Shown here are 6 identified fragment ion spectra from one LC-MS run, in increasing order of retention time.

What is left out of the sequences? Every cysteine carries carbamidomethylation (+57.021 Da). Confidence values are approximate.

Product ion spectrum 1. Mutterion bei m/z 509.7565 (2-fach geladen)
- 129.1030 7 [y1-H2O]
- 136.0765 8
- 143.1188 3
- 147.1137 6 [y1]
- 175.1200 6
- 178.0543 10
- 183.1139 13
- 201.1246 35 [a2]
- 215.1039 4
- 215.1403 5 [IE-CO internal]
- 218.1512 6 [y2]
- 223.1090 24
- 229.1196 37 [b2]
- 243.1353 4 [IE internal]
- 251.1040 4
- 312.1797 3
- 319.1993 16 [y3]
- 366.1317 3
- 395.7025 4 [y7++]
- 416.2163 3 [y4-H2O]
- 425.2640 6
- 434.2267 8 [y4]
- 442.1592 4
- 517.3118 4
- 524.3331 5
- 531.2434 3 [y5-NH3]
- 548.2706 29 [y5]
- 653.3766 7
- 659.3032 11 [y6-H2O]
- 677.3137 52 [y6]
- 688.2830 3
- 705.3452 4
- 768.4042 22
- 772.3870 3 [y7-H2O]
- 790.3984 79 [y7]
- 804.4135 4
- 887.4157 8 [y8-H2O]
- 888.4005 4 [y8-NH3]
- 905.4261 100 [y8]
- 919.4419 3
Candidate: IDIENDTAK
How sure: confident
Elemental formula: C42H71N11O18; Precursor error: +0.6 ppm; Bond coverage: 8 of 8; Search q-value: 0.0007; Species: Kuenenia stuttgartiensis

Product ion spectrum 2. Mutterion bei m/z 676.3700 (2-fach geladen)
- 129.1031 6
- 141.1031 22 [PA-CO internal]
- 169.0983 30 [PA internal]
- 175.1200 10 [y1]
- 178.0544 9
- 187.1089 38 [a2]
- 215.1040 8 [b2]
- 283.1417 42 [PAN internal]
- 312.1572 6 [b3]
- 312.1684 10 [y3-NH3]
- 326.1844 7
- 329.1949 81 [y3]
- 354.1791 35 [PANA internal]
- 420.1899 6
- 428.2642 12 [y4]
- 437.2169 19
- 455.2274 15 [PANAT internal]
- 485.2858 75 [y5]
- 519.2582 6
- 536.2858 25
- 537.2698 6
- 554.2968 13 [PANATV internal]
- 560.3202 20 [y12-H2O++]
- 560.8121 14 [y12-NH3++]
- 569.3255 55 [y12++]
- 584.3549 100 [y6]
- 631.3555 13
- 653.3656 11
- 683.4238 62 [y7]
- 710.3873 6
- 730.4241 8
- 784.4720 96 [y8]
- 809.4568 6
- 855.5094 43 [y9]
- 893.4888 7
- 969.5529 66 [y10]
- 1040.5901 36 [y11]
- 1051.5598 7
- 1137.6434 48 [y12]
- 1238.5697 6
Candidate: DVPANATVVGVPGR
How sure: confident
Elemental formula: C58H98N18O19; Precursor error: -0.1 ppm; Bond coverage: 11 of 13; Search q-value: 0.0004; Species: Kuenenia stuttgartiensis

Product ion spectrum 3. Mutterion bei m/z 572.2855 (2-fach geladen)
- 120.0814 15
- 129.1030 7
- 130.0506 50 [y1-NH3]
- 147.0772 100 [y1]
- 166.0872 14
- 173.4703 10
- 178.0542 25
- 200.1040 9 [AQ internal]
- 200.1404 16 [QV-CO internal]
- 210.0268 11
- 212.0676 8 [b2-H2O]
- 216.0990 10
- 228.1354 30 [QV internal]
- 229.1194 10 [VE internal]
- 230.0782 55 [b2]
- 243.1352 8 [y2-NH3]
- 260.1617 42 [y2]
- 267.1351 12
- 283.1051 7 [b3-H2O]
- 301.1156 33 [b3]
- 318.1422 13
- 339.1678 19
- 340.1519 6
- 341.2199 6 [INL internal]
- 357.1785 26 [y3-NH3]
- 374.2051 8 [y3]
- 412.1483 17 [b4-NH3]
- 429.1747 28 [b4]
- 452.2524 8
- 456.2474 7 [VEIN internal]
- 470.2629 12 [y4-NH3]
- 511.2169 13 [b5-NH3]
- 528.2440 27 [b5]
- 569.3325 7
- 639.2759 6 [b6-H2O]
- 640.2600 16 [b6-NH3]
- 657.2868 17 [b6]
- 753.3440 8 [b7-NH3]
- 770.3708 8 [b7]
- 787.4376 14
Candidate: DNAQVEINLQ
How sure: confident
Elemental formula: C47H78N14O19; Precursor error: -0.3 ppm; Bond coverage: 8 of 9; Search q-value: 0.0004

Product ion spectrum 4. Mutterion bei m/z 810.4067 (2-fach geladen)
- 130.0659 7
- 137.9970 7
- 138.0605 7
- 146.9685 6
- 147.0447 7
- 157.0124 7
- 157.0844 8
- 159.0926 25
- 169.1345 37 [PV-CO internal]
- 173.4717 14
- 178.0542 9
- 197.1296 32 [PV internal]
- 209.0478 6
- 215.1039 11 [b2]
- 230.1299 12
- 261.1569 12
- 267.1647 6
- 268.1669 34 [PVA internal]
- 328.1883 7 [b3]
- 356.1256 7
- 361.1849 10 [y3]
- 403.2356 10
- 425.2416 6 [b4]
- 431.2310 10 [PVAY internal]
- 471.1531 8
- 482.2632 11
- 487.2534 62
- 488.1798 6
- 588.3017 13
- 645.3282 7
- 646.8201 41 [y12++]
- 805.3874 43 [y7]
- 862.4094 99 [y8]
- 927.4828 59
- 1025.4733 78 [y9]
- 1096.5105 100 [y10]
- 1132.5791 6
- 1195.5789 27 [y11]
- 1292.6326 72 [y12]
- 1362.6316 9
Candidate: VDIPVAYGPAFEGER
How sure: confident
Elemental formula: C74H110N18O23; Precursor error: -0.2 ppm; Bond coverage: 8 of 14; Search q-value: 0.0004; Species: Kuenenia stuttgartiensis
Probable second peptide in the scan: WADDGFPELTPENK/2 at m/z 809.87, with y2 261.1569, y4 487.2534, b4 488.1798, y5 588.3017, y8 927.4828

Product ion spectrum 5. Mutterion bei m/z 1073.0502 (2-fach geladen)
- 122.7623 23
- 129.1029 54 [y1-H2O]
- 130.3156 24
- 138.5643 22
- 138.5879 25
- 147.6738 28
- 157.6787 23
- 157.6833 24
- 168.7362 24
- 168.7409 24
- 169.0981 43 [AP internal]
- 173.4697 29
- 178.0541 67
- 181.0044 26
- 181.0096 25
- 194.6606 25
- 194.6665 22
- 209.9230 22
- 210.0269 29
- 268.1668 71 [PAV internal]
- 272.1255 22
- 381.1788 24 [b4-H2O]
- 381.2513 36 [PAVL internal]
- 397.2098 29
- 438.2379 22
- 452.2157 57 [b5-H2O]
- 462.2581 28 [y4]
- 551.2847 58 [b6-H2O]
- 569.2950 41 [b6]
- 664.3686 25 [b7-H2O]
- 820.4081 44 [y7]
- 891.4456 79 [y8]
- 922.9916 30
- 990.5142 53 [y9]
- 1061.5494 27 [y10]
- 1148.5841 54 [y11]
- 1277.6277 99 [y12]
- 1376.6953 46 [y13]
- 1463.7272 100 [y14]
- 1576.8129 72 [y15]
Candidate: ETAPAVLSVESAVATQESIDK
How sure: confident
Elemental formula: C91H153N23O36; Precursor error: +0.5 ppm; Bond coverage: 10 of 20; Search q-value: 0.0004

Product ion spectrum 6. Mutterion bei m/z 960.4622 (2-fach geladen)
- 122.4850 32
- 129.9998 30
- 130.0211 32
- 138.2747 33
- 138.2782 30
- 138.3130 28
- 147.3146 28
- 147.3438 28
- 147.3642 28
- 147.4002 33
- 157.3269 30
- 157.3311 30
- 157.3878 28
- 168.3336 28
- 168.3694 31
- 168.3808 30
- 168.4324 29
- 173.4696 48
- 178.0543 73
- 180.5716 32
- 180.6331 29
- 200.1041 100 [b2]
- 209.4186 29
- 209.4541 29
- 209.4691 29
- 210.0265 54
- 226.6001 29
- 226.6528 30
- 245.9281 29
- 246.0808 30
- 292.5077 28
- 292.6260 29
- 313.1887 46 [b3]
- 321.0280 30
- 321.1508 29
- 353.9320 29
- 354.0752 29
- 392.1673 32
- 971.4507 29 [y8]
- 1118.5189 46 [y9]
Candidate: AQLLDNFFTENDAFFK
How sure: fairly confident
Elemental formula: C90H126N20O27; Precursor error: -0.1 ppm; Bond coverage: 4 of 15; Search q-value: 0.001; Species: Kuenenia stuttgartiensis

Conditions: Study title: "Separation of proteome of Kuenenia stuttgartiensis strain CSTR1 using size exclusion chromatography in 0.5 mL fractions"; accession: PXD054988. Biological source: Candidatus Kuenenia stuttgartensis. Protease for the digest: trypsin. Which instrument and fragmentation? Orbitrap Fusion and HCD.